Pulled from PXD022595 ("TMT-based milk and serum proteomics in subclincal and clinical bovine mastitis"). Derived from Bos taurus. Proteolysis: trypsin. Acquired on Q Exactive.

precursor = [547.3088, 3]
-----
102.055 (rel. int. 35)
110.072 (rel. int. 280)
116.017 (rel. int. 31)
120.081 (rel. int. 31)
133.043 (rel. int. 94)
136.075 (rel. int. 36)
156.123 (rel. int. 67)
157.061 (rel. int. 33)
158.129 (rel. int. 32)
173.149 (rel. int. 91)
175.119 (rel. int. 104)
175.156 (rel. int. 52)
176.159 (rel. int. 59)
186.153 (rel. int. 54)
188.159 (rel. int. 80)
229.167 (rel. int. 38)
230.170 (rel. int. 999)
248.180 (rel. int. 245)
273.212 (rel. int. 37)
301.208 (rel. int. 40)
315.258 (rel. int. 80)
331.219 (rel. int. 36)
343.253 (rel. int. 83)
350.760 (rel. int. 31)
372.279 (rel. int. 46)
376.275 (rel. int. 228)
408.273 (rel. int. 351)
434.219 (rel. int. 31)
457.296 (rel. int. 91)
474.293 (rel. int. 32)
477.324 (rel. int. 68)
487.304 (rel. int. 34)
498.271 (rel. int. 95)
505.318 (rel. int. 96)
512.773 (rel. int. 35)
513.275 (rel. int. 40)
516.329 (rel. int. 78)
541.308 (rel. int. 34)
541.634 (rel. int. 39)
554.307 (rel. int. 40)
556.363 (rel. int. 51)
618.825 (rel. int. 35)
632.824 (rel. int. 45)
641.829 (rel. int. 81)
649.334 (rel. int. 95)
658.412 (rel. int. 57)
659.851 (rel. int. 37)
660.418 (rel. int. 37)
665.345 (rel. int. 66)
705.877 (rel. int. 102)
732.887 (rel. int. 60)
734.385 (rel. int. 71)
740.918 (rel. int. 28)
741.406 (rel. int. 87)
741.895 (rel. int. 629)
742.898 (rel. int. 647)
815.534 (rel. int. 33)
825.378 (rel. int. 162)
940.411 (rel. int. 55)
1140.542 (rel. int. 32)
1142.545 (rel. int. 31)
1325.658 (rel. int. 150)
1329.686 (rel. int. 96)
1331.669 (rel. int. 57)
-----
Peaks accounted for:
| m/z | ion |
|---|---|
| 376.28 | y1 |
| 505.32 | y2 |
| 665.35 | y3 |
| 825.38 | y4 |
| 940.41 | y5 |
| 649.33 | y6^2 |
| 343.25 | b1 |
| 350.76 | b2^2 |
| 815.53 | b3 |
| 408.27 | b3^2 |
| 632.82 | b6^2 |
| 487.30 | y2-H2O |
| 315.26 | a1 |
| 541.31 | precursor-H2O^3 |
| 541.63 | precursor-NH3^3 |
| 102.06 | imm E |
| 133.04 | imm C(cam) |
| 230.17 | intact tag |
Top hit: [TMT6plex]-IK[TMT6plex]DC[Carbamidomethyl]C[Carbamidomethyl]EK[TMT6plex] - confident
Chemical formula: C61[13C]12H125N14[15N]3O20S2
Monoisotopic mass: 1638.9042 Da
Precursor mass error: +0.2 ppm
Matched intensity: 38%
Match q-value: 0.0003
Protein match: Afamin (AFM, G3MYZ3)
Location: 299-305
Taxon: Bos taurus
Measured neutral mass: 1638.905 Da
Residues the ladder does not order: none